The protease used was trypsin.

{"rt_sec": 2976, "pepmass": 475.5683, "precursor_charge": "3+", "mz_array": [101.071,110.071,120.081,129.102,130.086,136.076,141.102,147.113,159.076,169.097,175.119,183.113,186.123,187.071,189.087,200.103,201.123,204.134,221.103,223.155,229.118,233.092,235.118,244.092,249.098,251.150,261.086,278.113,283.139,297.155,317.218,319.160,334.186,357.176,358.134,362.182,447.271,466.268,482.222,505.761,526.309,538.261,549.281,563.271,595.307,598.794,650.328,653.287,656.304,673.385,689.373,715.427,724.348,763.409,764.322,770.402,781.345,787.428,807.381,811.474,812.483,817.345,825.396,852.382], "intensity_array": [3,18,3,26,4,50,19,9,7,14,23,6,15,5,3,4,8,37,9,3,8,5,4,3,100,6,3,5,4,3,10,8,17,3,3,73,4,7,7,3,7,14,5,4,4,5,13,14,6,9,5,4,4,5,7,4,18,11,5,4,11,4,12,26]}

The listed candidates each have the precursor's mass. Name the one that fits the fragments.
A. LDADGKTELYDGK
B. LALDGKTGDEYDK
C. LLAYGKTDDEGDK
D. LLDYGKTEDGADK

Pick A, LDADGKTELYDGK. b and y ions with a match: 12 for A, 2 for B, 3 for C and 2 for D.

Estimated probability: 99%
Fragment matches: 136.076 = Y immonium; 204.134 = y2; 129.102 = y1-18; 186.123 = y2-18; 825.396 = y7; 147.113 = y1; 201.123 = a2; 229.118 = b2; 319.160 = y3; 482.222 = y4; 656.304 = y12^2; 807.381 = y7-18; 598.794 = y11^2; 130.086 = y1-17; 724.348 = y6; 595.307 = y5; 563.271 = y10^2; 505.761 = y9^2; 244.092 = int. ADG